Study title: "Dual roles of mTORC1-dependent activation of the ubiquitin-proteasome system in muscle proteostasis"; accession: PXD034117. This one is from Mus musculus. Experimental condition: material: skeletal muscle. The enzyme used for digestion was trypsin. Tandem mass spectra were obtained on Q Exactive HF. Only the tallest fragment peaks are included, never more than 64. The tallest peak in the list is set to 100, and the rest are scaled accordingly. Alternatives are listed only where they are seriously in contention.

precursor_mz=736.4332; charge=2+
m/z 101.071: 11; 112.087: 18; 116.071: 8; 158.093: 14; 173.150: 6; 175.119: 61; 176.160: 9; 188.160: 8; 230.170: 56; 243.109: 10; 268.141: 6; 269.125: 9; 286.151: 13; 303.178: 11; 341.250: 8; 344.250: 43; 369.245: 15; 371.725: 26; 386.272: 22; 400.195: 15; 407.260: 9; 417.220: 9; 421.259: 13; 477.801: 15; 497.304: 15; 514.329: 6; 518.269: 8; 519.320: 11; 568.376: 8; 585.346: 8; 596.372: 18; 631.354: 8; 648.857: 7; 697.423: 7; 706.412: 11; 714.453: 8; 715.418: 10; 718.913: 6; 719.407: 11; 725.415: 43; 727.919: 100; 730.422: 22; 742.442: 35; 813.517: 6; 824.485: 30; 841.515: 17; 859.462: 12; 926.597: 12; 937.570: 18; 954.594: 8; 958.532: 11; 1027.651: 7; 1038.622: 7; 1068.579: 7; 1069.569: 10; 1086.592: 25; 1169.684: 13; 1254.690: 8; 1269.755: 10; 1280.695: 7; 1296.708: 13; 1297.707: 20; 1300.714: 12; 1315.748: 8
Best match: [TMT6plex]-RQVEVLTNQR (0.99)
Formula: C59[13C]4H111N20[15N]O19
Calculated mass: 1470.8470 Da
Precursor mass error: +3.3 ppm
Intensity explained: 71%
Protein's organism: Mus musculus
Residues the ladder does not order: none
Annotated peaks:
m/z 101.071: 11 Imm-Q; 112.087: 18 Imm-R-NH3; 116.071: 8 ?; 158.093: 14 y1-NH3+; 173.150: 6 ?; 175.119: 61 y1+; 176.160: 9 ?; 188.160: 8 ?; 230.170: 56 cleaved tag; 243.109: 10 int(NQ); 268.141: 6 ?; 269.125: 9 ?; 286.151: 13 y2-NH3+; 303.178: 11 y2+; 341.250: 8 ?; 344.250: 43 ?; 369.245: 15 ?; 371.725: 26 ?; 386.272: 22 b1+; 400.195: 15 y3-NH3+; 407.260: 9 ?; 417.220: 9 y3+; 421.259: 13 b5++; 477.801: 15 b6++; 497.304: 15 b2-NH3+; 514.329: 6 b2+; 518.269: 8 y4+; 519.320: 11 b7-H2O++; 568.376: 8 ?; 585.346: 8 b8++; 596.372: 18 b3-NH3+; 631.354: 8 y5+; 648.857: 7 ?; 697.423: 7 ?; 706.412: 11 ?; 714.453: 8 ?; 715.418: 10 ?; 718.913: 6 ?; 719.407: 11 ?; 725.415: 43 b4-NH3+; 727.919: 100 parent-NH3++; 730.422: 22 y6+; 742.442: 35 b4+; 813.517: 6 a5+; 824.485: 30 b5-NH3+; 841.515: 17 b5+; 859.462: 12 y7+; 926.597: 12 a6+; 937.570: 18 b6-NH3+; 954.594: 8 b6+; 958.532: 11 y8+; 1027.651: 7 ?; 1038.622: 7 b7-NH3+; 1068.579: 7 y9-H2O+; 1069.569: 10 y9-NH3+; 1086.592: 25 y9+; 1169.684: 13 b8+; 1254.690: 8 ?; 1269.755: 10 ?; 1280.695: 7 ?; 1296.708: 13 ?; 1297.707: 20 ?; 1300.714: 12 ?; 1315.748: 8 ?